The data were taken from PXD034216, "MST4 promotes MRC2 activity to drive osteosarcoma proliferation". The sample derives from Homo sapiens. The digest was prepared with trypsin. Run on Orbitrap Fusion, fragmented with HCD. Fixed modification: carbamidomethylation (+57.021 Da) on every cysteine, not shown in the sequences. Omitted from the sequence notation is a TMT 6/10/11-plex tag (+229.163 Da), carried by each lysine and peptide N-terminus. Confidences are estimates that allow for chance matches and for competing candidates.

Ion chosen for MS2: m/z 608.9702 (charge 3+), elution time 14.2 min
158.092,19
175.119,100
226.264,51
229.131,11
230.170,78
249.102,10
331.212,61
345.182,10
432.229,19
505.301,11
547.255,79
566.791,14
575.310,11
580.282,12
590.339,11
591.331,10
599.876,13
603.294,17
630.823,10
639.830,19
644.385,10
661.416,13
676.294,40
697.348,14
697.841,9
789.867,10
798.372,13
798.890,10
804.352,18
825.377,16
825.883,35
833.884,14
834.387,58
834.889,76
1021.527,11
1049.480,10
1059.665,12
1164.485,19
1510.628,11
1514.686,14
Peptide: SDDEQSSADKER
Assignment confidence: 99%
Formula: C67[13C]8H123N19[15N]2O31
Cleavages seen: 6 of 11
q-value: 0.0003
Observed mass: 1823.889 Da
Ion assignments: 158.092 y1-NH3 | 175.119 y1 | 230.170 tag ion | 331.212 y3 2+ | 432.229 b2 | 547.255 b3 | 566.791 y8-NH3 2+ | 575.310 y8 2+ | 603.294 precursor-NH3 3+ | 630.823 y9-H2O 2+ | 639.830 y9 2+ | 644.385 y3-NH3 | 661.416 y3 | 676.294 b4 | 697.348 y10 2+ | 804.352 b5 | 825.883 b11 2+ | 1164.485 b9